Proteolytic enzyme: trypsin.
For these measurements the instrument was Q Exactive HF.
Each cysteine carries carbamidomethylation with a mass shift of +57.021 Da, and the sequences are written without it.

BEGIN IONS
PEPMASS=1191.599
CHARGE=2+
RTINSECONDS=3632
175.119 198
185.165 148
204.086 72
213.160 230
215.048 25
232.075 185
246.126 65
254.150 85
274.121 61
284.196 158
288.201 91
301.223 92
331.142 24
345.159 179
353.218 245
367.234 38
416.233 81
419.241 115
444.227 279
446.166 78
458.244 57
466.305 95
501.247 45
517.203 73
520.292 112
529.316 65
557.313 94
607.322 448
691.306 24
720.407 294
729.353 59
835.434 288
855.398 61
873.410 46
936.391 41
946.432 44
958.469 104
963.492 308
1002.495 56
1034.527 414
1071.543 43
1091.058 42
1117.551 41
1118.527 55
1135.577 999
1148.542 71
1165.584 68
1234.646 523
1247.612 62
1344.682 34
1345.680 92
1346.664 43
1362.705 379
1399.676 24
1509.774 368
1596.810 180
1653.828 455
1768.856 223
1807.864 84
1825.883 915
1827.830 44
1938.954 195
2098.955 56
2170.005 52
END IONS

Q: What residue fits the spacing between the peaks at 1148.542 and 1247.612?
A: The match is valine (V): gap 99.070, residue mass 99.068.

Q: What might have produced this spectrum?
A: VIACIGDGSFQVTAQDISTMLR
Match confidence: 0.85
Could also be: VIACIGDGSFQVTAQEVSTMLR (0.10)

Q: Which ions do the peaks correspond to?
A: y1 (175.119) | a2 (185.165) | b2 (213.160) | int AC (232.075) | int CI-CO (246.126) | int CI (274.121) | b3 (284.196) | y2 (288.201) | int CIG (331.142) | int IAC (345.159) | a4 (416.233) | y3 (419.241) | b4 (444.227) | int IACI (458.244) | y4 (520.292) | a5 (529.316) | b5 (557.313) | y5 (607.322) | y6 (720.407) | b7 (729.353) | y7 (835.434) | b9-H2O (855.398) | b9 (873.410) | y8 (963.492) | y9 (1034.527) | y10 (1135.577) | b11 (1148.542) | y11 (1234.646) | b12 (1247.612) | y12-H2O (1344.682) | y12-NH3 (1345.680) | y12 (1362.705) | y13 (1509.774) | y14 (1596.810) | y15 (1653.828) | y16 (1768.856) | y17-H2O (1807.864) | y17 (1825.883) | y18 (1938.954) | y20 (2170.005)

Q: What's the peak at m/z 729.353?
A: The ion b7 gives the peak at m/z 729.353; it corresponds to the first 7 residues (VIACIGD), charge 1+.

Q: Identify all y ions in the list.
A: y1, y2, y3, y4, y5, y6, y7, y8, y9, y10, y11, y12, y13, y14, y15, y16, y17, y18 and y20.